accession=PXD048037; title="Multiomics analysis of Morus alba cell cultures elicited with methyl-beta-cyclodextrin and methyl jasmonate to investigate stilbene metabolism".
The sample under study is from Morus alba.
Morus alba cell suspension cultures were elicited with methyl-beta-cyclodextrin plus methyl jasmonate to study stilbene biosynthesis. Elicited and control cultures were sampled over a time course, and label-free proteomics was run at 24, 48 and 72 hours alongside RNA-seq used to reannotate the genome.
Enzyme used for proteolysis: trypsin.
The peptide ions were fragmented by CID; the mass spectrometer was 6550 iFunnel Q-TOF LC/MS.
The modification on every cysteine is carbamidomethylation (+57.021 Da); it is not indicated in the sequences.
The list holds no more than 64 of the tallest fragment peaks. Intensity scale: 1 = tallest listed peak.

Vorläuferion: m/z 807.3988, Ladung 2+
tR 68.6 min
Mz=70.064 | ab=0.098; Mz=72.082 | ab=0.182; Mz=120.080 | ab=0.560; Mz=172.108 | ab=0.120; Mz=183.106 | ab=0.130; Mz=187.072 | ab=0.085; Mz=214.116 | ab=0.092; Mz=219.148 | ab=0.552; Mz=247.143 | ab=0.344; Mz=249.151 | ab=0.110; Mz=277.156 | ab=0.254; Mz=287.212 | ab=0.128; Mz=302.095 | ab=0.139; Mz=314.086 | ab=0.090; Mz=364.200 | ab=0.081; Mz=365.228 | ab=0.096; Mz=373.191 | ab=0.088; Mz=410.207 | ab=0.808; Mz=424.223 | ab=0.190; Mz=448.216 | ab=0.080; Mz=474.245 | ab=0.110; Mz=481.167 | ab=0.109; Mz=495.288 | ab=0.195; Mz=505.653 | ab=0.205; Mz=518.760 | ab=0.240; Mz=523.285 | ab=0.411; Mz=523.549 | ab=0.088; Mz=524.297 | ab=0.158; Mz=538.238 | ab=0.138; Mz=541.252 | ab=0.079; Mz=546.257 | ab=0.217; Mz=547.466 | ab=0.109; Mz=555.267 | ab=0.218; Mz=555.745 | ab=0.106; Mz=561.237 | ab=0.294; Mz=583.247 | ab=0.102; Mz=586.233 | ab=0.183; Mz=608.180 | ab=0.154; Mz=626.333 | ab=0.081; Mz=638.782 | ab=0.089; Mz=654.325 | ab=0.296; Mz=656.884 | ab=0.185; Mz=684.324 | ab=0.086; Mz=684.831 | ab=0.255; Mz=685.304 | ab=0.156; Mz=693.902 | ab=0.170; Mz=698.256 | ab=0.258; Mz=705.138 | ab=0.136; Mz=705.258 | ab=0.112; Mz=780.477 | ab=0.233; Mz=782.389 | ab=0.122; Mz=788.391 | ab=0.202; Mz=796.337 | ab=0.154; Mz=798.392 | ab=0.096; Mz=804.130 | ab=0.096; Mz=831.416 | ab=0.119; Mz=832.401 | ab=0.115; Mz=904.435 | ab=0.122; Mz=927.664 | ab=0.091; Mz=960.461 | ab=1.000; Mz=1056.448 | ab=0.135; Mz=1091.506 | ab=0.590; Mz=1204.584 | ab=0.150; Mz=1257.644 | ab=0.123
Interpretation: FVYLMGADDVNLEK [good]
Modifications: none
Matched intensity: 50%
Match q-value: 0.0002
Source protein: NADH dehydrogenase [ubiquinone] iron-sulfur protein 1 (L484_004948, W9RU22)
Location: 584-597
Labelled peaks: y_7 (832.401), y_9 (960.461), y_10 (1091.506), y_10++ (546.257), y_11 (1204.584), y_12++ (684.324), b_2 (247.143), b_3 (410.207), b_4 (523.285), b_5 (654.325), b_7 (782.389), a_2 (219.148), a_5 (626.333), prec-H2O++ (798.392), internal-AD (187.072), internal-VN (214.116), internal-YL (277.156), internal-ADD (302.095), internal-LMGA (373.191), immonium V (72.082), immonium F (120.080)